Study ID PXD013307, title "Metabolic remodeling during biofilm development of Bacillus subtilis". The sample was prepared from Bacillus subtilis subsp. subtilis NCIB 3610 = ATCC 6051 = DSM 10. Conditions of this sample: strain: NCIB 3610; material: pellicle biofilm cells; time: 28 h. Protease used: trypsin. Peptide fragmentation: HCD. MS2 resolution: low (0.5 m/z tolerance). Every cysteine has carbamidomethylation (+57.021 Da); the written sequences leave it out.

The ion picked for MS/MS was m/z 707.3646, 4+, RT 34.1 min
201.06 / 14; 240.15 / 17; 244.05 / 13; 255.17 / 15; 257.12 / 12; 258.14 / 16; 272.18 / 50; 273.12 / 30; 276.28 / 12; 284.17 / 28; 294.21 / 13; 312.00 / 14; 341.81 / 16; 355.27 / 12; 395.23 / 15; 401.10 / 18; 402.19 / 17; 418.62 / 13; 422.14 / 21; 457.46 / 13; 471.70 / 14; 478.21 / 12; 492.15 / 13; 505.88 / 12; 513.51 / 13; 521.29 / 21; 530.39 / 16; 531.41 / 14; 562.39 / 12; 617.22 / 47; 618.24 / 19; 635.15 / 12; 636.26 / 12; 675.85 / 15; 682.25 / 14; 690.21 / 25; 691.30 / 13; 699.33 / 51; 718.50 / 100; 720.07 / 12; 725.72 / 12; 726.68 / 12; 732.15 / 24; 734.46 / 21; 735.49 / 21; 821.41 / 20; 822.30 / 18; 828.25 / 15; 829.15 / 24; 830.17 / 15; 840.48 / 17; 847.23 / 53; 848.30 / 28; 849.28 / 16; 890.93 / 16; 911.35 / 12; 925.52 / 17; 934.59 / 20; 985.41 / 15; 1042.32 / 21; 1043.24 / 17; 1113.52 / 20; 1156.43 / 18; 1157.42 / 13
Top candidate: AAFSHSVQTVQKPSPITSIETSEEPR
Match confidence: very strong, 99%
Modified residues: none
Monoisotopic mass: 2825.4196 Da
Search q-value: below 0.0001
Species: Bacillus subtilis
Observed mass: 2825.429 Da
Residues the ladder does not order: A1-S6, V7-Q8, T9-Q11, K12-I19, S22-E23, P25-R26
Peak identities:
m/z 272.18: y2
m/z 401.10: y3
m/z 617.22: y5
m/z 718.50: y6
m/z 847.23: y7
m/z 1113.52: y20++
m/z 828.25: b8
m/z 1156.43: b11
m/z 911.35: b9-H2O
m/z 682.25: b7-H2O or b13-H2O++
m/z 890.93: b17++ or y16-H2O++
m/z 618.24: y5 isotope
m/z 848.30: y7 isotope
m/z 1157.42: b11 isotope